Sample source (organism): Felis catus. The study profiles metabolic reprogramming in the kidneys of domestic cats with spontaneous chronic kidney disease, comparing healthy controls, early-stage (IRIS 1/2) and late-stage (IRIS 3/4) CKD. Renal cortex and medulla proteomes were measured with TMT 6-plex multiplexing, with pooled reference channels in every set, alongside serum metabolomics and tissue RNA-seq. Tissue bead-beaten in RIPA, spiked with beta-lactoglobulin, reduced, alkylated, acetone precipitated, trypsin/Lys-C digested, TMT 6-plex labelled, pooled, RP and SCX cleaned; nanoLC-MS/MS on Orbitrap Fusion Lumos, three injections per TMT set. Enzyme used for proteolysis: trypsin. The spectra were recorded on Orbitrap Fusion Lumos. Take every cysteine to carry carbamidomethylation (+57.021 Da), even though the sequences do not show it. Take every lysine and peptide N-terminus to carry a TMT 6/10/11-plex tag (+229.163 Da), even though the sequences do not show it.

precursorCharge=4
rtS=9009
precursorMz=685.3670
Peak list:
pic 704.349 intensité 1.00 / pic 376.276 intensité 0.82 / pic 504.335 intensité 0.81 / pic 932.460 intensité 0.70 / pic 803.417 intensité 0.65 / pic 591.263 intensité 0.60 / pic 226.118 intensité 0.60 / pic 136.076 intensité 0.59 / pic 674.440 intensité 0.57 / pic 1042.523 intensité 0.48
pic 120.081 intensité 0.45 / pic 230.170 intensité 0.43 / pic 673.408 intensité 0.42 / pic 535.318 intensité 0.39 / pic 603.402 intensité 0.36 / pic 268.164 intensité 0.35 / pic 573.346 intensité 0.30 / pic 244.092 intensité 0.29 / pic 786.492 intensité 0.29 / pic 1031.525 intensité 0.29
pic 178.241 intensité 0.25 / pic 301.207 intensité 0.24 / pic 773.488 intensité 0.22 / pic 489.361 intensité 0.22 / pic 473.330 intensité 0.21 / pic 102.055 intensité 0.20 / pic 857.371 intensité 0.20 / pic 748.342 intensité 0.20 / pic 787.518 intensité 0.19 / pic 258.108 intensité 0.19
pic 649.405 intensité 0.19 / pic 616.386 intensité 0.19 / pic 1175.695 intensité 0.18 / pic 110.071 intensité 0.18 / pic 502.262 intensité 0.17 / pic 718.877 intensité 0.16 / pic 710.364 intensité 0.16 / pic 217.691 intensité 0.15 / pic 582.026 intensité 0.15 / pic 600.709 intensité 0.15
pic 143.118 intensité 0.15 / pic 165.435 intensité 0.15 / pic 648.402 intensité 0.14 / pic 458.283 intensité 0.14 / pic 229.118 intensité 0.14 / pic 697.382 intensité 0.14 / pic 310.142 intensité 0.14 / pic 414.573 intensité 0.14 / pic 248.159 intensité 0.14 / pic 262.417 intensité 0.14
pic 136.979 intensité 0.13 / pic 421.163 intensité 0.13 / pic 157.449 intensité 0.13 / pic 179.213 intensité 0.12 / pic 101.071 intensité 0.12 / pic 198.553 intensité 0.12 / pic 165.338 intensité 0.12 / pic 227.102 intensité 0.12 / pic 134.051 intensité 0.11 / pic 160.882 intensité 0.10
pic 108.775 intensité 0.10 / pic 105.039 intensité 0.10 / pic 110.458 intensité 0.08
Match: DMDLVEVNEAFAPQYLAVQK
How sure: almost certain, 99%
Alternatives: none in contention
Taxon: Felis catus; Order not fixed by the main ion series: D1-D3, N8-A12, P13-Y15
Ions assigned:
- 101.071: imm Q
- 102.055: imm E
- 120.081: imm F
- 136.076: imm Y
- 226.118: internal PQ
- 229.118: internal DL
- 230.170: intact tag
- 244.092: internal NE
- 376.276: y1
- 502.262: internal PQYL
- 504.335: y2
- 591.263: b3
- 603.402: y3
- 674.440: y4
- 704.349: b4
- 787.518: y5
- 803.417: b5
- 932.460: b6
- 1031.525: b7
- 1175.695: y8